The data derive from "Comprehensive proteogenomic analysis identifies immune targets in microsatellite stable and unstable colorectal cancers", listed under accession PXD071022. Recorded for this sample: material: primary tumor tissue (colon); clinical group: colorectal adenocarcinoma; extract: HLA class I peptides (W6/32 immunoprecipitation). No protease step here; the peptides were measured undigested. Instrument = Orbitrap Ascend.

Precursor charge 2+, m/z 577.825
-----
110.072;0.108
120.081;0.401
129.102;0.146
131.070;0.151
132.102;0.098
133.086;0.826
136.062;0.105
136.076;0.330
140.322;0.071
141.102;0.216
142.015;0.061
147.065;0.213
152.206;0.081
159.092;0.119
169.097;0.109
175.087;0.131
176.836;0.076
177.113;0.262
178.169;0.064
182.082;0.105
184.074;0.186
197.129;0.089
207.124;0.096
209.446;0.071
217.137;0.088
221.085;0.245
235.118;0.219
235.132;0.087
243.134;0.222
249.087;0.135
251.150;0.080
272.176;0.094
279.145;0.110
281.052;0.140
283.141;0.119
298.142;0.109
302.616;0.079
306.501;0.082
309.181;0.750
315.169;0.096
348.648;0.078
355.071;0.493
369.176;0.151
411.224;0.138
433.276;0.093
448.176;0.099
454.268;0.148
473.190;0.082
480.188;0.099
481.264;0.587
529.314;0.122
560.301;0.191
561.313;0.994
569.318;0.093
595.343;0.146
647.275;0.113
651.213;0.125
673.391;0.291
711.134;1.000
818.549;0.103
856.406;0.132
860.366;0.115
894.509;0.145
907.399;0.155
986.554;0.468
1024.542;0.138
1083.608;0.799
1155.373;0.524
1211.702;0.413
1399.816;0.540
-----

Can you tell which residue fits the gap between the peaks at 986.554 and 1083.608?
Taking the difference yields 97.054, in agreement with proline (P), residue mass 97.053.

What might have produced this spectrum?
APAEILNGKEI [confident, 99%]

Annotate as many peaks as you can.
y1 = 132.102 | y5 = 560.301 | y6 = 673.391 | y9 = 986.554 | y10 = 1083.608 | b2 = 169.097 | b4 = 369.176 | b6 = 595.343 | b9 = 894.509 | y2-H2O = 243.134 | a2 = 141.102 | prec-NH3(2+) = 569.318